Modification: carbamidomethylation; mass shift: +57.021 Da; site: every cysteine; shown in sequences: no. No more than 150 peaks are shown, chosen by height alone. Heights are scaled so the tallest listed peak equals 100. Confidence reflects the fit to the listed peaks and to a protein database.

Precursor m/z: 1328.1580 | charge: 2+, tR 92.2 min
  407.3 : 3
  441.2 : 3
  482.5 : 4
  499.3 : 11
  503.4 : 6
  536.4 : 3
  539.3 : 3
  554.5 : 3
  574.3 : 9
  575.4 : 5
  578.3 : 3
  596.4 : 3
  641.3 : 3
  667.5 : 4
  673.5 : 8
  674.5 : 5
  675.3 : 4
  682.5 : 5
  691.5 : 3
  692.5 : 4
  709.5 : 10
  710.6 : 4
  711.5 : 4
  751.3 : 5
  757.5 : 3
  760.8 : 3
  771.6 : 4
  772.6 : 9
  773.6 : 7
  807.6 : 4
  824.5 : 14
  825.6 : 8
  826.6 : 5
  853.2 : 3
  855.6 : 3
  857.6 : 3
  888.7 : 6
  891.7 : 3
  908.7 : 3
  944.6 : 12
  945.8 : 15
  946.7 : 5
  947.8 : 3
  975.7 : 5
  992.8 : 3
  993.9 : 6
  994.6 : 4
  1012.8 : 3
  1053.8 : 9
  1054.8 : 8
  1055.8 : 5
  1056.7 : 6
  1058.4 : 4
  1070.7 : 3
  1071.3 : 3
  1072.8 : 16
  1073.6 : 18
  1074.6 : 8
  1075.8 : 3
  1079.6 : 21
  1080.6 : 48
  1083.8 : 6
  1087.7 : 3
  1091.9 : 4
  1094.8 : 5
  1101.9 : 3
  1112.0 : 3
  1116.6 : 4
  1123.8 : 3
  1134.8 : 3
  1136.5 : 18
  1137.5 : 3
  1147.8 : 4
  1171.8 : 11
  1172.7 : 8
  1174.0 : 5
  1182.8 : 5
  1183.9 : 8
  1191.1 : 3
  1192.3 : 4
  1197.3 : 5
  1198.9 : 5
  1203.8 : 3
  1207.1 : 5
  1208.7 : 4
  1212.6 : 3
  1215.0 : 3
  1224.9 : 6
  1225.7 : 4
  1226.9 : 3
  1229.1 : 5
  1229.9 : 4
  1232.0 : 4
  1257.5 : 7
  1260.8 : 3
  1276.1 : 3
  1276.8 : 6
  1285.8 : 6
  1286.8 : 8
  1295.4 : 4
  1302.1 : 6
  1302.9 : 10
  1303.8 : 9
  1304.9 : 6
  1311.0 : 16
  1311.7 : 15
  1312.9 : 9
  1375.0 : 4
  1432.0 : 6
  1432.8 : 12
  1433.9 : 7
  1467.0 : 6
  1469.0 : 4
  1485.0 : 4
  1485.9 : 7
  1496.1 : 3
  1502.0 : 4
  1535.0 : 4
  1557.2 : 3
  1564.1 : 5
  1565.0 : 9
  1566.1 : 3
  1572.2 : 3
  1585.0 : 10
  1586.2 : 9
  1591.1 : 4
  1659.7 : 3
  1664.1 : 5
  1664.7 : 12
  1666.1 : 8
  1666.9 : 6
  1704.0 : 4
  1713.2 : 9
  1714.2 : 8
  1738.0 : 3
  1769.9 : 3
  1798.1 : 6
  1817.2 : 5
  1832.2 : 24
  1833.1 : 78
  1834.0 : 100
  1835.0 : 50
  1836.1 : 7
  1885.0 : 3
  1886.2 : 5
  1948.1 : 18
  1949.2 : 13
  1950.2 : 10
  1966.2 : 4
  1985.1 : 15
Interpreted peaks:
482.5 → b5-NH3
499.3 → b5
503.4 → y4
574.3 → y5
596.4 → b6
673.5 → y6
691.5 → b7-H2O
692.5 → b7-NH3
709.5 → b7
710.6 → b7 M+1
772.6 → y7
807.6 → b8-NH3
824.5 → b8
825.6 → b8 M+1
944.6 → y9
975.7 → b10-NH3
992.8 → b10
1072.8 → y10
1171.8 → y11
1172.7 → y11 M+1
1224.9 → b12
1225.7 → b12 M+1
1302.9 → y12
1303.8 → y12 M+1
1832.2 → y17
Best match: LSGQIPLDPATMEMVQGDVVAQAER 99%
Modifications: none
Elemental formula: C112H187N31O39S2
Theoretical neutral mass: 2654.3044 Da
Mass error: -1.1 ppm
Explained intensity: 18%
Cleavages seen: 14 of 24
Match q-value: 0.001
Precursor neutral mass: 2654.301 Da
Peptide ends: one end was not made by the enzyme
Order not shown by the fragments: L1-I5, P9-A10, T11-M12, G17-D18, Q22-R25

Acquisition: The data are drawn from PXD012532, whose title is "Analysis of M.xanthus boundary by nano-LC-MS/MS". Source species: Myxococcus xanthus DK 1622. Experimental condition: strain: DK1622; material: colony cells from interaction zone; medium: CTT agar (1.5%); pairing: wild type with wild type (non-boundary); genotype: wild type. Proteins were digested with trypsin. Instrument = LTQ Orbitrap Velos; fragmentation = CID. Fragment masses are of low resolution, good to about 0.5 m/z.